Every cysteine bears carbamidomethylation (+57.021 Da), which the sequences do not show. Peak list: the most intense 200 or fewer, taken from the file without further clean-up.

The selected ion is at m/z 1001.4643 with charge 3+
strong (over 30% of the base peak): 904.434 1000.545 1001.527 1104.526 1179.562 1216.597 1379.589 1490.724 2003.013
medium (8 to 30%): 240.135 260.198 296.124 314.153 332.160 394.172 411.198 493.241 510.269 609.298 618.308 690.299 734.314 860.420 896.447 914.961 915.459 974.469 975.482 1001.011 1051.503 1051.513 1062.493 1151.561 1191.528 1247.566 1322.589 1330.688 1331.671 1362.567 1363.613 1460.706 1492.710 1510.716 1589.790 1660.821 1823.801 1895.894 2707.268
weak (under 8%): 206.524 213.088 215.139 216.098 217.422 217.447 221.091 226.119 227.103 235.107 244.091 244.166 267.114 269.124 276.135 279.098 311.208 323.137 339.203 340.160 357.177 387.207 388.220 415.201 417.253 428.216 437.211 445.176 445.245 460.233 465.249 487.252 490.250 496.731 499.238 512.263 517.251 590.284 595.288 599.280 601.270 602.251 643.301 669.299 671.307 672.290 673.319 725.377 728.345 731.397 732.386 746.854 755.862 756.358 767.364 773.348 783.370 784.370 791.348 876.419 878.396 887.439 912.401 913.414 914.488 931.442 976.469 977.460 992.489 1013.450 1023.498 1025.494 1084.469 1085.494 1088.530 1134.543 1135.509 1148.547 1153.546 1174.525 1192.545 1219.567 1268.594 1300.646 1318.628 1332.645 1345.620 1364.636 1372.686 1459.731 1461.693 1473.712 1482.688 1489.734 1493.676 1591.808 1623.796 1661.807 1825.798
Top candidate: FRCPETLFQPSFIGMESAGIHETAYN 99%
Precursor error: -0.9 ppm; Backbone bonds with an ion: 12 of 25; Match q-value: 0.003; Precursor neutral mass: 3001.371 Da
Peaks accounted for: b9 at 1179.562, b7 at 904.434, y13 at 1379.589, b8 at 1051.503, y6 at 734.314, b24 at 2707.268, a9 at 1151.561, b12-18 at 1492.710, y10 at 1062.493, b12 at 1510.716, y2 at 296.124, internal PSF at 332.160, y11 at 1191.528, b5 at 690.299, y13-17 at 1362.567, b9^2+ at 590.284, b6 at 791.348, internal SAG at 216.098, b12^2+ M+1 at 756.358, b12^2+ at 755.862, b13 at 1623.796, b12-17 at 1493.676, b6-18 at 773.348, b11-18^2+ at 673.319, y7-18^2+ at 415.201, b23^2+ at 1318.628, b5-18 at 672.290, b8-18^2+ at 517.251, y2-17 at 279.098, internal PSFI at 445.245

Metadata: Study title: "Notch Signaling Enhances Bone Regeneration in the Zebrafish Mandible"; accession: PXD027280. The sample derives from Danio rerio. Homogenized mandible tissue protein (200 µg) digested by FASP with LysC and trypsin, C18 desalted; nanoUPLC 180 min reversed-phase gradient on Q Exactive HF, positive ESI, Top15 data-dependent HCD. The sample: material: regenerating mandible tissue. Protein cleavage by trypsin. Instrument: Q Exactive HF. The peak lists were processed by MaxQuant, which moves fragments of known charge to their 1+ m/z.